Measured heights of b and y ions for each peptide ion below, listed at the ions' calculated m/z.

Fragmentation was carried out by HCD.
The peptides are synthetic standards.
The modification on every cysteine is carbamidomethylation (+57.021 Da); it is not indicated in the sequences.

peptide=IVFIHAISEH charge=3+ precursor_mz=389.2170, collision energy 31
```
- 156.077  0.670 "y1+"
- 213.160  0.100 "b2+"
- 285.119  0.060 "y2+"
- 347.169  1.000 "y6++"
- 372.151  0.230 "y3+"
- 403.711  0.160 "y7++"
- 477.246  0.190 "y8++"
- 485.235  0.200 "y4+"
- 526.780  0.100 "y9++"
- 556.273  0.420 "y5+"
- 681.408  0.030 "b6+"
- 693.331  0.360 "y6+"
- 806.416  0.090 "y7+"
```

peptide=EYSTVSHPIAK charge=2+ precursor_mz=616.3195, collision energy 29
```
- 147.113  0.170 "y1+"
- 218.150  0.230 "y2+"
- 293.113  0.250 "b2+"
- 331.234  0.020 "y3+"
- 376.227  0.100 "y7++"
- 380.145  0.060 "b3+"
- 426.751  0.130 "y8++"
- 428.287  0.820 "y4+"
- 470.267  0.370 "y9++"
- 551.798  0.120 "y10++"
- 565.346  0.180 "y5+"
- 652.378  0.990 "y6+"
- 751.446  0.500 "y7+"
- 852.494  0.380 "y8+"
- 939.526  1.000 "y9+"
- 1014.489  0.030 "b9+"
- 1085.526  0.060 "b10+"
```

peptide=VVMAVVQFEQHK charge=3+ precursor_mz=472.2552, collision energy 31
```
- 147.113  0.170 "y1+"
- 199.144  0.740 "b2+"
- 284.172  0.330 "y2+"
- 330.185  0.060 "b3+"
- 401.222  0.330 "b4+"
- 408.704  0.090 "y6++"
- 412.230  0.170 "y3+"
- 458.238  0.370 "y7++"
- 500.290  0.080 "b5+"
- 507.772  0.270 "y8++"
- 541.273  0.270 "y4+"
- 543.291  0.350 "y9++"
- 608.811  0.320 "y10++"
- 658.345  0.110 "y11++"
- 688.341  0.800 "y5+"
- 816.400  0.700 "y6+"
- 915.468  1.000 "y7+"
- 1014.537  0.300 "y8+"
- 1085.574  0.240 "y9+"
```

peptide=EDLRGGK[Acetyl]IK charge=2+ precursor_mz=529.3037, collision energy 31
```
- 147.113  0.130 "y1+"
- 245.077  0.010 "b2+"
- 260.197  0.050 "y2+"
- 399.709  0.040 "b7++"
- 407.269  1.000 "y7++"
- 464.782  0.050 "y8++"
- 514.262  0.010 "b4+"
- 544.345  0.050 "y5+"
- 628.305  0.020 "b6+"
- 798.410  0.180 "b7+"
- 911.495  0.120 "b8+"
```

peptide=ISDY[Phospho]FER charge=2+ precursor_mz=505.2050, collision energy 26
```
- 175.119  0.040 "y1+"
- 201.123  0.140 "b2+"
- 304.162  0.020 "y2+"
- 316.150  0.010 "b3+"
- 405.147  0.030 "y5++"
- 448.663  0.190 "y6++"
- 451.230  0.040 "y3+"
- 559.180  0.010 "b4+"
- 694.260  0.110 "y4+"
- 809.287  0.460 "y5+"
- 896.319  1.000 "y6+"
```